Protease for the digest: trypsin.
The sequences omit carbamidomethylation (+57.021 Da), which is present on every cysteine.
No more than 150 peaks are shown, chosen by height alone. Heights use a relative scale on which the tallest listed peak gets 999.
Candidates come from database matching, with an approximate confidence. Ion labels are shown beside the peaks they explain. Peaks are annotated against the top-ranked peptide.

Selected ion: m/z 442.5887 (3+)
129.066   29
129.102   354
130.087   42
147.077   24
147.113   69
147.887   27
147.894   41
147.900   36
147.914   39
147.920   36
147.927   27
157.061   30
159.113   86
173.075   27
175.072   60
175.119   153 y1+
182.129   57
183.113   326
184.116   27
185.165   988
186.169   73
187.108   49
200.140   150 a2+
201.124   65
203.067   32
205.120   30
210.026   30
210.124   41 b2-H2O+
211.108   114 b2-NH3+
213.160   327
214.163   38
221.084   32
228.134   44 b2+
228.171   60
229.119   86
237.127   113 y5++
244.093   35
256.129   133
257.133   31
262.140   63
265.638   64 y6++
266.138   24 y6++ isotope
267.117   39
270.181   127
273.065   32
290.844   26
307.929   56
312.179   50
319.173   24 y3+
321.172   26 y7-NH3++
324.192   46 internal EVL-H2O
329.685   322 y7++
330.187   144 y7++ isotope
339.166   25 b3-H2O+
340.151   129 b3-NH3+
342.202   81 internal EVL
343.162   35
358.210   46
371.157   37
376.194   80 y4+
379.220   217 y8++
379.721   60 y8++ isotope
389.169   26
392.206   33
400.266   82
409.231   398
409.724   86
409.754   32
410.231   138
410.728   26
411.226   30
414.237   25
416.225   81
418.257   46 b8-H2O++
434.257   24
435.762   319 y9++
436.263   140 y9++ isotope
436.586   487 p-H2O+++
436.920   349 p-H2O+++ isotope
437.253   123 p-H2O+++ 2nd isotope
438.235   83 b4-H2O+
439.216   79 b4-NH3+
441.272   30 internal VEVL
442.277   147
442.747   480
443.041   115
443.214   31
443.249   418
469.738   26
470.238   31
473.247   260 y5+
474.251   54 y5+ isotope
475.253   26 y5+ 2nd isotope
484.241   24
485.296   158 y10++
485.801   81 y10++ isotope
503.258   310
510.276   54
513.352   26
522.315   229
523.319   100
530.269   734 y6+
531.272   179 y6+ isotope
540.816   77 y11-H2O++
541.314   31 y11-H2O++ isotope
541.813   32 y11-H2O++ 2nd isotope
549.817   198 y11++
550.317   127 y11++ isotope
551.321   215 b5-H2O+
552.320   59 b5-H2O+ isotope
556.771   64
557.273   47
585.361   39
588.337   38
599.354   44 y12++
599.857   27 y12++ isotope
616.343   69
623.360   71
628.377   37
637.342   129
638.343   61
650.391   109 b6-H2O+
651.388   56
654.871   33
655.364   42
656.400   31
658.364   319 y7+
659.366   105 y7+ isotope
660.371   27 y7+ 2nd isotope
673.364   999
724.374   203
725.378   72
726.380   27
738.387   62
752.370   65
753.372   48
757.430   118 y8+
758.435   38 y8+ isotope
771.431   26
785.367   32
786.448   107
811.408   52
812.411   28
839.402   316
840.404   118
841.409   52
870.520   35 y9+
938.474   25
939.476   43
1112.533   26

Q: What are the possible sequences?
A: {"QVEVLVKGPGSGR": 0.99}

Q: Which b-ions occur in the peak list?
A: b2.

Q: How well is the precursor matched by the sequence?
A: Theoretical m/z = 442.5894, thus error = -1.5 ppm.